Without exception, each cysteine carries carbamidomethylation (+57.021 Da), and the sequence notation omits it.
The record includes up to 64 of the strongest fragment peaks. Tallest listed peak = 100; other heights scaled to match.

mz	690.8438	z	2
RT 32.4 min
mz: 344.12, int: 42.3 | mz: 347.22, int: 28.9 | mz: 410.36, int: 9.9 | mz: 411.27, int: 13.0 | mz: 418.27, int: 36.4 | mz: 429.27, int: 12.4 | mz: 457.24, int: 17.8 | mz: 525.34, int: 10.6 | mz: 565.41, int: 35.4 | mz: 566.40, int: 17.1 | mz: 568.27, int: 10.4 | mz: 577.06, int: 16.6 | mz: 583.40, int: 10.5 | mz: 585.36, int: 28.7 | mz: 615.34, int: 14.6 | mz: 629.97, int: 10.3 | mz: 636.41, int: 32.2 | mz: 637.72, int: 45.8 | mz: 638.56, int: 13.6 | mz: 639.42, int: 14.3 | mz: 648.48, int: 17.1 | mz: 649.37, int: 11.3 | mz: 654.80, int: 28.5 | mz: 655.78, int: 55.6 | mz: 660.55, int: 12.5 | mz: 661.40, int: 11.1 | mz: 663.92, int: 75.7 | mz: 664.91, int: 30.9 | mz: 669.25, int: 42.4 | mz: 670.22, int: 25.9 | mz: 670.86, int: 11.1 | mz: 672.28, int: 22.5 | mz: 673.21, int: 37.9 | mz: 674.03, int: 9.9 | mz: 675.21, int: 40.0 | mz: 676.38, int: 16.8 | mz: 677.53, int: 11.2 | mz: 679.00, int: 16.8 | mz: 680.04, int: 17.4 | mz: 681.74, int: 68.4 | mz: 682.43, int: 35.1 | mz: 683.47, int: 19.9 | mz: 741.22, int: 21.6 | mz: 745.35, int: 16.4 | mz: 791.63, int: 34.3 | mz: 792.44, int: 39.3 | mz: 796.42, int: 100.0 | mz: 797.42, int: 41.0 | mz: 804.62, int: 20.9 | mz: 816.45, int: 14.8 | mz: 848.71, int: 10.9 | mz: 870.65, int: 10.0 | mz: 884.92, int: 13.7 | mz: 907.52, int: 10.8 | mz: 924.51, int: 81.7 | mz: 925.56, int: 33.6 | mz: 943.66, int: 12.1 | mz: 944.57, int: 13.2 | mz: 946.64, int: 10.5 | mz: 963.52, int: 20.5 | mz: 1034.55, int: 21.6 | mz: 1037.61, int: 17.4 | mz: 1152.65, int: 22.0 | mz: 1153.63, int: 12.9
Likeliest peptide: LDDLQCAFASLK
Assignment confidence: almost certain
PTMs: only the fixed ones
Formula: C60H97N15O20S
Precursor mass error: -1.8 ppm
Matched intensity: 45%
Bonds covered: 8 of 11
Measured neutral mass: 1379.673 Da
Labelled peaks:
344.12  b3
347.22  y3
418.27  y4
429.27  a4
457.24  b4
565.41  y5
566.40  y5 isotope
568.27  b5-NH3
577.06  y10++
585.36  b5
636.41  y6
681.74  precursor-H2O++
745.35  b6
796.42  y7
797.42  y7 isotope
816.45  b7
924.51  y8
925.56  y8 isotope
963.52  b8
1034.55  b9
1037.61  y9
1152.65  y10
1153.63  y10 isotope

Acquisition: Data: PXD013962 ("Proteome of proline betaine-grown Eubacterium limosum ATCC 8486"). The material is from Eubacterium limosum. Sample details: strain: ATCC 8486; material: cells; medium: defined medium with 50 mM proline betaine; treatment: growth substrate proline betaine. Protein cleavage by trypsin. The instrument in this experiment was Orbitrap Fusion. Low-resolution MS/MS; allow 0.5 m/z on fragment masses.